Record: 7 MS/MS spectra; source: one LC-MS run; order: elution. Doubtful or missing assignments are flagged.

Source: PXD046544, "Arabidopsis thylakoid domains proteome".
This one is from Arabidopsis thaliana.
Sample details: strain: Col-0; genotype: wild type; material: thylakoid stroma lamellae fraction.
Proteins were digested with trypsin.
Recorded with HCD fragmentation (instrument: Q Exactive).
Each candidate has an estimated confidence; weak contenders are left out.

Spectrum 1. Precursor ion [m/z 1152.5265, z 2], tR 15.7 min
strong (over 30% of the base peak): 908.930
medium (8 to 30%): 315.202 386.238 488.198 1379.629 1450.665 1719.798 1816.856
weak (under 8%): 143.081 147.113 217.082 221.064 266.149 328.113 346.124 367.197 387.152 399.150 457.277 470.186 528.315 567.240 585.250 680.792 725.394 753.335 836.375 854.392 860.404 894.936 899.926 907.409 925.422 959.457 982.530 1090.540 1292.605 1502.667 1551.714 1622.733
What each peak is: 143.08 (b_2+), 147.11 (y_1+), 217.08 (internal DT), 266.15 (internal PPA), 315.20 (y_3+), 328.11 (internal EDT-H2O), 346.12 (internal EDT), 367.20 (internal TPPA), 386.24 (y_4+), 387.15 (b_4+), 457.28 (y_5+), 470.19 (b_5-H2O+), 488.20 (b_5+), 528.32 (y_6+), 567.24 (b_6-H2O+), 585.25 (b_6+), 753.34 (b_8+), 836.38 (b_9-H2O+), 854.39 (b_9+), 860.40 (y_19++), 899.93 (y_20-H2O++), 907.41 (b_10-H2O+), 908.93 (y_20++), 925.42 (b_10+), 959.46 (y_21++), 1090.54 (y_12+), 1292.61 (y_14+), 1379.63 (y_15+), 1450.67 (y_16+), 1551.71 (y_17+), 1622.73 (y_18+), 1719.80 (y_19+), 1816.86 (y_20+)
Assignment: AAEDTPPATASSDSS[Formyl]STTAAAAPAK (doubtful) / AAEDTPPATASSDSSS[Formyl]TTAAAAPAK (doubtful) / AAEDTPPATASSDS[Formyl]SSTTAAAAPAK (doubtful) / AAEDTPPATASSDSSST[Formyl]TAAAAPAK (doubtful)
Positional isomers that this scan does not fully resolve.

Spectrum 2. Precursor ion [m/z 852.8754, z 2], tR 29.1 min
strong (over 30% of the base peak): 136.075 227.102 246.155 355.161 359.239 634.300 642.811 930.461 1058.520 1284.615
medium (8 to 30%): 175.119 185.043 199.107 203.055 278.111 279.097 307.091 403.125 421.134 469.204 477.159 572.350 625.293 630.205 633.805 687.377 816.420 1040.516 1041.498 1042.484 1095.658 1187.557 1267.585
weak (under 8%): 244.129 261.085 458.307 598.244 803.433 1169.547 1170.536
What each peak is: 136.08 (imm. Y), 175.12 (y_1+), 199.11 (internal PE-CO), 227.10 (internal PE), 246.16 (y_2+), 278.11 (internal YN), 279.10 (a_2+), 307.09 (b_2+), 355.16 (internal PEQ), 359.24 (y_3+), 403.13 (b_3-H2O+), 421.13 (b_3+), 458.31 (y_4+), 469.20 (internal NPEQ), 572.35 (y_5+), 598.24 (internal PEQNE), 630.21 (b_5-NH3+), 633.81 (y_11-H2O++), 634.30 (y_11-NH3++), 642.81 (y_11++), 687.38 (y_6+), 816.42 (y_7+), 930.46 (y_8+), 1040.52 (y_9-H2O+), 1041.50 (y_9-NH3+), 1058.52 (y_9+), 1169.55 (y_10-H2O+), 1170.54 (y_10-NH3+), 1187.56 (y_10+), 1267.59 (y_11-NH3+), 1284.62 (y_11+)
Assignment: [Formyl]-DYNPEQNEDNVLAR (leaning)

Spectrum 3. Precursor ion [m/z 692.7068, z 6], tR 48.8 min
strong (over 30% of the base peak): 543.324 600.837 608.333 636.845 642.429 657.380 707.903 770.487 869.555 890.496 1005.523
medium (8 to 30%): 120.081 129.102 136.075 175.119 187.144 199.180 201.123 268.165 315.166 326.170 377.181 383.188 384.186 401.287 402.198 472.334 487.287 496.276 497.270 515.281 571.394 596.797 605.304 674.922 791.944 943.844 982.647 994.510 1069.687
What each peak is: 120.08 (imm. F), 175.12 (y_1+), 199.18 (a_2+), 543.32 (y_10++), 600.84 (y_11++), 605.30 (b_11++), 657.38 (y_12++), 707.90 (y_13++), 791.94 (y_15++), 994.51 (b_9+)
Assignment: IITHPNFNGNTLDNDIM[Oxidation]LIKLSSPATLN[Deamidated]SRVATVSLPR selected as M+1 (doubtful)

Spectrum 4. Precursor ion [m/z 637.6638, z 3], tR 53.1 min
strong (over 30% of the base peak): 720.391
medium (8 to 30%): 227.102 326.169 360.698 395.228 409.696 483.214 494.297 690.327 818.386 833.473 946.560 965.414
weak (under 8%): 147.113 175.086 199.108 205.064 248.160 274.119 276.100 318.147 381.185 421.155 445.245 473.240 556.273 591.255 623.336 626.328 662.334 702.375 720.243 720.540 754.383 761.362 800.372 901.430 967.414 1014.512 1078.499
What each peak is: 147.11 (y_1+), 199.11 (internal PE-CO), 205.06 (internal GM[Oxidation]), 227.10 (internal PE), 248.16 (y_2+), 276.10 (internal AGM[Oxidation]), 318.15 (internal GM[Oxidation]L), 326.17 (internal PEV), 360.70 (y_6++), 395.23 (y_3+), 421.16 (b_3+), 473.24 (internal PEVF), 494.30 (y_4+), 591.26 (b_5+), 623.34 (y_5+), 662.33 (a_6+), 690.33 (b_6+), 702.38 (y_6-H2O+), 720.39 (y_6+), 761.36 (b_7+), 800.37 (b_8-H2O+), 818.39 (b_8+), 833.47 (y_7+), 946.56 (y_8+), 965.41 (b_9+), 1014.51 (b_10-CH4SO+), 1078.50 (b_10+)
Assignment: WAM[Dioxidation]LGVAGM[Oxidation]LLPEVFTK (tentative) / W[Dioxidation]AMLGVAGM[Oxidation]LLPEVFTK (tentative)
Positional isomers that this scan does not fully resolve.
Protein: Chlorophyll a-b binding protein 4, chloroplastic (LHCA4, P27521)

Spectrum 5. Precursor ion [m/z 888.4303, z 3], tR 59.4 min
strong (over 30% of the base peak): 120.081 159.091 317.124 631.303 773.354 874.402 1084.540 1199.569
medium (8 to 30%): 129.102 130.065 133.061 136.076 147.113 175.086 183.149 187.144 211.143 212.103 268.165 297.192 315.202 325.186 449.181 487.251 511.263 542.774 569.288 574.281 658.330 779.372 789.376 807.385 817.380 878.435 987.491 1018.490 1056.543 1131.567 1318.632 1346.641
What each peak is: 120.08 (imm. F), 129.10 (y_1-H2O+), 136.08 (imm. Y), 147.11 (y_1+), 159.09 (imm. W), 183.15 (internal PL-CO), 187.14 (a_2+), 211.14 (internal PL), 212.10 (internal PGG), 268.17 (internal PLG), 297.19 (y_3-H2O+), 315.20 (y_3+), 325.19 (internal PGGL), 449.18 (internal WFD), 487.25 (y_5+), 511.26 (internal PGGLW), 542.77 (y_11++), 569.29 (b_6-H2O+), 574.28 (y_6+), 631.30 (y_7+), 658.33 (internal PGGLWF), 789.38 (b_8-H2O+), 807.39 (b_8+), 817.38 (y_8+), 874.40 (y_9+), 987.49 (y_10+), 1018.49 (b_11+), 1084.54 (y_11+), 1131.57 (b_12+), 1199.57 (y_12+), 1346.64 (y_13+)
Assignment: LTGTDVGYPGGLWFDPLGWGSGS[Formyl]PAK (fairly confident)
Mass error: -0.5 ppm
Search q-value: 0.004

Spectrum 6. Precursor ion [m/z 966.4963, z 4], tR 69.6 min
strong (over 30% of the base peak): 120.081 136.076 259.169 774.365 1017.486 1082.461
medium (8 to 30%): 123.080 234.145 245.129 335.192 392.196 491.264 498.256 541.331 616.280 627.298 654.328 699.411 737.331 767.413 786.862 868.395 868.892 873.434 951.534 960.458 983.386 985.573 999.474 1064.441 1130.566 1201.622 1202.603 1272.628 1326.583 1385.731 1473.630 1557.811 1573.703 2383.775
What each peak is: 120.08 (imm. F), 136.08 (imm. Y), 234.15 (y_2+), 245.13 (internal PF), 335.19 (y_3+), 392.20 (internal PFF), 491.26 (internal VPFF), 498.26 (y_4+), 627.30 (y_5+), 654.33 (internal PFFVY), 767.41 (internal PFFVYL), 774.37 (y_6+), 873.43 (y_7+), 960.46 (y_8+), 983.39 (b_9+), 999.47 (y_9-H2O+), 1017.49 (y_9+), 1064.44 (b_10-H2O+), 1082.46 (b_10+), 1130.57 (y_10+), 1326.58 (b_12+), 1385.73 (y_13+), 1557.81 (y_15+)
Assignment: SSTSQESFEVPFFVYLLASAITAIAAIGSVFEYTSK selected as M+2 (fairly confident)
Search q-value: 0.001

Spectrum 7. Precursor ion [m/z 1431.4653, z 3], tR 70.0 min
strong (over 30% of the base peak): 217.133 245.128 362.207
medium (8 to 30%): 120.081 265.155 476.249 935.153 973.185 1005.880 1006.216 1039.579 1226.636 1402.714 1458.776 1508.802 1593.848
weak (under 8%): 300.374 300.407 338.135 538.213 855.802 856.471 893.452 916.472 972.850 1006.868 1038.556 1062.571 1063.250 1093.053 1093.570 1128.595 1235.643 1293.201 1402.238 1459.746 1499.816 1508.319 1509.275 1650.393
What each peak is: 120.08 (imm. F), 265.16 (y_2+), 338.14 (b_3-H2O+), 362.21 (y_3+), 476.25 (y_4+), 538.21 (b_5-H2O+), 1093.57 (b_20++), 1402.71 (b_26++), 1499.82 (b_28-H2O++), 1508.80 (b_28++), 1593.85 (b_30++), 1650.39 (b_31++)
Assignment: Q[Deamidated]PEAEGKIRGTLLLSLAFMEALTIYGLVVALALLFANPFV selected as M+2 (tentative) / QPEAEGKIRGTLLLSLAFMEALTIYGLVVALALLFANPFV selected as M+3 (doubtful) / QPEAEGKIRGTLLLSLAFMEALTIYGLVVALALLFAN[Deamidated]PFV selected as M+2 (doubtful)
A deamidated peptide is hard to tell from a heavier isotope of the unmodified one.